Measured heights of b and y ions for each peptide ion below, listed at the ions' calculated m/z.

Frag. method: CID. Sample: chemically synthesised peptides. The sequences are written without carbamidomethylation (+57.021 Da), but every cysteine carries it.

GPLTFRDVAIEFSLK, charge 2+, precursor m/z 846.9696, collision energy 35
260.197 | 74 y(2)
268.166 | 17 b(3)
347.229 | 227 y(3)
369.213 | 20 b(4)
394.208 | 5 b(7)++
404.234 | 7 y(7)++
479.261 | 33 b(9)++
494.297 | 521 y(4)
511.282 | 11 y(9)++
516.282 | 25 b(5)
535.803 | 47 b(10)++
589.332 | 33 y(10)++
600.325 | 126 b(11)++
623.340 | 451 y(5)
662.867 | 24 y(11)++
672.383 | 137 b(6)
673.859 | 100 b(12)++
713.390 | 145 y(12)++
717.375 | 100 b(13)++
736.424 | 183 y(6)
769.932 | 87 y(13)++
773.917 | 46 b(14)++
787.410 | 366 b(7)
807.461 | 247 y(7)
818.459 | 52 y(14)++
886.478 | 220 b(8)
906.529 | 237 y(8)
957.515 | 411 b(9)
1021.556 | 117 y(9)
1070.599 | 979 b(10)
1177.658 | 44 y(10)
1199.642 | 1000 b(11)
1324.726 | 40 y(11)
1346.710 | 362 b(12)
1425.774 | 41 y(12)
1433.742 | 274 b(13)
1538.858 | 13 y(13)
1546.826 | 306 b(14)

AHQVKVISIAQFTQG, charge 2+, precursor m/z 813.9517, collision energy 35
305.146 | 36 y(3)
337.162 | 50 b(3)
388.742 | 8 b(7)++
432.259 | 39 b(8)++
436.230 | 63 b(4)
452.214 | 104 y(4)
524.319 | 133 b(10)++
564.325 | 40 b(5)
580.273 | 97 y(5)
588.348 | 31 b(11)++
596.340 | 62 y(11)++
651.310 | 293 y(6)
661.883 | 58 b(12)++
663.394 | 114 b(6)
709.904 | 41 y(13)++
712.406 | 156 b(13)++
764.394 | 66 y(7)
776.436 | 1000 b(14)++
776.478 | 1000 b(7)
778.433 | 81 y(14)++
851.426 | 200 y(8)
863.510 | 53 b(8)
964.510 | 43 y(9)
976.594 | 627 b(9)
1047.631 | 157 b(10)
1063.578 | 20 y(10)
1175.690 | 158 b(11)
1191.673 | 57 y(11)
1290.742 | 51 y(12)
1322.758 | 119 b(12)
1418.800 | 37 y(13)
1423.806 | 48 b(13)

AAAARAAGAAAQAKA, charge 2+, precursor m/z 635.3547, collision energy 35
214.119 | 6 b(3)
218.150 | 37 y(2)
285.156 | 18 b(4)
289.187 | 110 y(3)
356.198 | 45 b(9)++
391.717 | 93 b(10)++
417.246 | 21 y(4)
427.236 | 64 b(11)++
441.257 | 21 b(5)
488.283 | 94 y(5)
491.265 | 112 b(12)++
493.281 | 8 y(11)++
512.294 | 27 b(6)
526.783 | 159 b(13)++
528.799 | 39 y(12)++
559.320 | 86 y(6)
564.318 | 136 y(13)++
583.331 | 193 b(7)
590.831 | 1000 b(14)++
599.836 | 172 y(14)++
640.353 | 35 b(8)
687.378 | 86 y(8)
711.390 | 198 b(9)
758.416 | 47 y(9)
782.427 | 429 b(10)
853.464 | 177 b(11)
981.522 | 473 b(12)
985.554 | 5 y(11)
1052.560 | 504 b(13)

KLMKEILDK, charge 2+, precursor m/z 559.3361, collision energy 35
242.186 | 87 b(2)
262.140 | 199 y(2)
309.179 | 7 y(5)++
372.228 | 204 b(6)++
373.226 | 167 y(6)++
373.227 | 167 b(3)
375.224 | 147 y(3)
428.770 | 54 b(7)++
438.747 | 79 y(7)++
486.283 | 295 b(8)++
488.308 | 268 y(4)
495.289 | 1000 y(8)++
501.322 | 230 b(4)
617.350 | 227 y(5)
630.364 | 100 b(5)
743.448 | 147 b(6)
745.445 | 290 y(6)
856.532 | 403 b(7)
876.486 | 817 y(7)
971.559 | 947 b(8)
989.570 | 995 y(8)

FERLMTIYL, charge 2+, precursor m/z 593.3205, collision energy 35
273.655 | 2 b(4)++
277.118 | 53 b(2)
295.165 | 608 y(2)
339.176 | 1 b(5)++
408.249 | 53 y(3)
433.219 | 22 b(3)
446.241 | 49 b(7)++
455.265 | 9 y(7)++
509.297 | 123 y(4)
527.773 | 696 b(8)++
546.303 | 39 b(4)
640.337 | 11 y(5)
677.344 | 154 b(5)
753.422 | 26 y(6)
778.392 | 132 b(6)
891.476 | 1000 b(7)
909.523 | 23 y(7)
1038.565 | 3 y(8)
1054.539 | 141 b(8)

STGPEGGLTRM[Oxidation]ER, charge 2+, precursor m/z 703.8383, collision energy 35
304.162 | 50 y(2)
343.161 | 2 b(4)
411.219 | 10 y(6)++
439.729 | 22 y(7)++
451.197 | 83 y(3)
468.240 | 1000 y(8)++
472.204 | 59 b(5)
529.225 | 26 b(6)
532.761 | 26 y(9)++
552.261 | 20 b(11)++
581.288 | 88 y(10)++
586.247 | 33 b(7)
607.298 | 131 y(4)
609.798 | 346 y(11)++
660.322 | 66 y(12)++
699.331 | 2 b(8)
800.378 | 29 b(9)
821.430 | 17 y(6)
878.451 | 21 y(7)
935.473 | 62 y(8)
956.480 | 155 b(10)
1103.515 | 53 b(11)
1161.568 | 8 y(10)
1218.590 | 5 y(11)
1232.558 | 260 b(12)